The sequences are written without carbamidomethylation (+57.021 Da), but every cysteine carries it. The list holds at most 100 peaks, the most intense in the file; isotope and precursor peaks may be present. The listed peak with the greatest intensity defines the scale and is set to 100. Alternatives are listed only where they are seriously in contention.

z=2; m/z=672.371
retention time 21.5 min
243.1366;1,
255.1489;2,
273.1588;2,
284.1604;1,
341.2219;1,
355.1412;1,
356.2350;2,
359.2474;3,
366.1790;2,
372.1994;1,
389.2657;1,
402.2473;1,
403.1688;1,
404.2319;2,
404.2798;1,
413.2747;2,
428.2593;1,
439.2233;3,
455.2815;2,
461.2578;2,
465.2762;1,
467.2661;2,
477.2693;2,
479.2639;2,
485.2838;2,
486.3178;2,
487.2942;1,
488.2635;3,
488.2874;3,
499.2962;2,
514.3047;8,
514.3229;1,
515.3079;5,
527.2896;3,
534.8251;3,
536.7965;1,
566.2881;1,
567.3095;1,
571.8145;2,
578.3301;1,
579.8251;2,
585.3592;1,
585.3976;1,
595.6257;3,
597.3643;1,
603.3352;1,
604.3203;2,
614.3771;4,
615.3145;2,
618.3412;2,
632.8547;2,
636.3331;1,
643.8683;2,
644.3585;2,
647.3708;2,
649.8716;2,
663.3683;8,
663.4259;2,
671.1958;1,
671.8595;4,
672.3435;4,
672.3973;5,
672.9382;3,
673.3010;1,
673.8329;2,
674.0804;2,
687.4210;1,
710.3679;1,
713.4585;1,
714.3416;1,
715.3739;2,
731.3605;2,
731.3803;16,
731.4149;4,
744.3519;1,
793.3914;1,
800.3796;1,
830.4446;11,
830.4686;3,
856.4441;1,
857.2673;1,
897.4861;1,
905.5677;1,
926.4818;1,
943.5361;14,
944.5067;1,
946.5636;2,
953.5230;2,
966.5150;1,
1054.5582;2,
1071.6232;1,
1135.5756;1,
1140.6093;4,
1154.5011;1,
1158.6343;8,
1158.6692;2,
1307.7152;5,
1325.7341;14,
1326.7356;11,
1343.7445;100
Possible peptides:
1) GKSQIVQDELAR (confidence 99%)
Formula: C56H98N18O20
Theoretical neutral mass: 1342.7205 Da
Explained intensity: 51%
Bonds covered: 8 of 11
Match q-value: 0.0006
Precursor neutral mass: 1342.727 Da
Order not fixed by the main ion series: Q7-D8, L10-R12
Peak annotations: [(359.2474, "y3"), (488.2874, "y4"), (731.3605, "y6"), (830.4446, "y7"), (943.5361, "y8"), (1158.6343, "y10"), (579.8251, "y10²⁺"), (643.8683, "y11²⁺"), (273.1588, "b3"), (514.3047, "b5"), (856.4441, "b8"), (714.3416, "y6-NH3"), (926.4818, "y8-NH3"), (1054.5582, "y9-NH3"), (527.2896, "y9-H2O²⁺"), (1140.6093, "y10-H2O"), (255.1489, "b3-H2O"), (663.3683, "p-H2O²⁺"), (1343.7445, "p"), (341.2219, "int QIV"), (515.3079, "b5 isotope")]

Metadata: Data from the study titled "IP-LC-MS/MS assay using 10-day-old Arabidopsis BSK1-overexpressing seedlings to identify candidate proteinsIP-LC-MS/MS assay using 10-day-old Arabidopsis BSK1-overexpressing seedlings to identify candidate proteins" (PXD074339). The sample was prepared from Arabidopsis thaliana. Recorded for this sample: material: seedlings; time: 10 days; extract: anti-GFP immunoprecipitation. Protein digestion was performed with trypsin. The mass spectrometer used was timsTOF Pro, with CID as the fragmentation method.